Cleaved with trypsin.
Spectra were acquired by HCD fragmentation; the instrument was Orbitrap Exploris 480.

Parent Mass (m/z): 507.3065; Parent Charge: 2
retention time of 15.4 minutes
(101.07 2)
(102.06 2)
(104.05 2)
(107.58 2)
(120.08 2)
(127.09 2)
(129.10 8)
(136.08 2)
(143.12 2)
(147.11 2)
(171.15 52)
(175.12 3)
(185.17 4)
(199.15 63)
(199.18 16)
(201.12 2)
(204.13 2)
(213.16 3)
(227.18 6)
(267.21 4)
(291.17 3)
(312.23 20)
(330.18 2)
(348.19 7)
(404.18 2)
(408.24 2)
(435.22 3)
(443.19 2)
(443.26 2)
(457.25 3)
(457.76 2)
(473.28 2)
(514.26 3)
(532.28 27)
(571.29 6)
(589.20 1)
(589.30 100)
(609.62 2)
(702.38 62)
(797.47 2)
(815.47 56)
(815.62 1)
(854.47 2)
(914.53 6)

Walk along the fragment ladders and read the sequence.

Converting the precursor at m/z 507.3065 (2+) to neutral mass gives 1012.598 Da.

y ladder as read from the C-terminus, with water plus a proton (19.018) as the base:
y1 147.11: +128.09 = K
y2 204.13: +57.02 = G
y3 291.17: +87.04 = S
y4 348.19: +57.02 = G
y5 435.22: +87.03 = S
y6 532.28: +97.06 = P
y7 589.30: +57.02 = G
y8 702.38: +113.08 = L/I
y9 815.47: +113.09 = L/I
y10 914.53: +99.06 = V
Step from the final y ion to the whole peptide (MH+): 99.08 = V

The b series goes from the N-terminus, and its starting value is a proton (1.007):
b2 199.15: +198.14 = tentatively V + V
b3 312.23: +113.08 = L/I

The peptide comes out as VVIIGPSGSGK, calculated mass 1012.592 Da. These steps cannot tell L from I.

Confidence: firm, 99%
Fragment annotation: 129.10 y1-H2O; 147.11 y1; 171.15 a2; 185.17 int. VI-CO; 199.15 b2; 199.18 int. II-CO; 204.13 y2; 213.16 int. VI; 227.18 int. II; 291.17 y3; 312.23 b3; 330.18 y4-H2O; 348.19 y4; 408.24 y9++; 435.22 y5; 514.26 y6-H2O; 532.28 y6; 571.29 y7-H2O; 589.30 y7; 702.38 y8; 815.47 y9; 914.53 y10